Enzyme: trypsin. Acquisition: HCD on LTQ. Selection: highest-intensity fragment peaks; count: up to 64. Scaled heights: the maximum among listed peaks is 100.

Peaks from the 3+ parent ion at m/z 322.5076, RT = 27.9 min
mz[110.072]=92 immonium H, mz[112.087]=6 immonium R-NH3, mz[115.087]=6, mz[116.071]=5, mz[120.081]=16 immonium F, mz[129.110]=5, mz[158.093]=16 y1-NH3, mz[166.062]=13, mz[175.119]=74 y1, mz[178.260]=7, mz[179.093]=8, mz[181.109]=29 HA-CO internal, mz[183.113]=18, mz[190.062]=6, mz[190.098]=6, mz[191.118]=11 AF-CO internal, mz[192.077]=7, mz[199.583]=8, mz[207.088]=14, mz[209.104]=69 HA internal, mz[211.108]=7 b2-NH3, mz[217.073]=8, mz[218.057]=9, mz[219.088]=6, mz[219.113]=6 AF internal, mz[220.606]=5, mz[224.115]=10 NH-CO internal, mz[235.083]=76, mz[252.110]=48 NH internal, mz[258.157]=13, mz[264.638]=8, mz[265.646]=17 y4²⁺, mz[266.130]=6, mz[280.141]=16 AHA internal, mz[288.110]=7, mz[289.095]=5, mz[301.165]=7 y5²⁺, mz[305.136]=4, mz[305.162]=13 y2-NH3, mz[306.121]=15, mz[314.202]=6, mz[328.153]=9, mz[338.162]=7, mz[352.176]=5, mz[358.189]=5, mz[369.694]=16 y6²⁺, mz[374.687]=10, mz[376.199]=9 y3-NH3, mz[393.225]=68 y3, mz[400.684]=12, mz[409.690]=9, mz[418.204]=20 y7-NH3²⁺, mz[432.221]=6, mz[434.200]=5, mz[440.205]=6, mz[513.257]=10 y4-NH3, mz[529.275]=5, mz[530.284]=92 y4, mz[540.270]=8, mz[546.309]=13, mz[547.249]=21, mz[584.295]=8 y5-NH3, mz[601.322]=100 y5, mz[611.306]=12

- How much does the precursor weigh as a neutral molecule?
  It comes to 964.501 Da, via (m/z − 1.00728) × 3.

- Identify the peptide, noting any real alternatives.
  {"LNHAHAFR": "high, 99%"}

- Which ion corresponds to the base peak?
  m/z 601.322 represents y5, namely the last 5 residues (AHAFR), charge 1+.

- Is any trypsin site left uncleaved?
  There are none.

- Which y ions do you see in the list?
  y1, y3, y4, y5 and y6.

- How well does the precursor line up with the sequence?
  The error is +1.9 ppm relative to the theoretical m/z of 322.5070.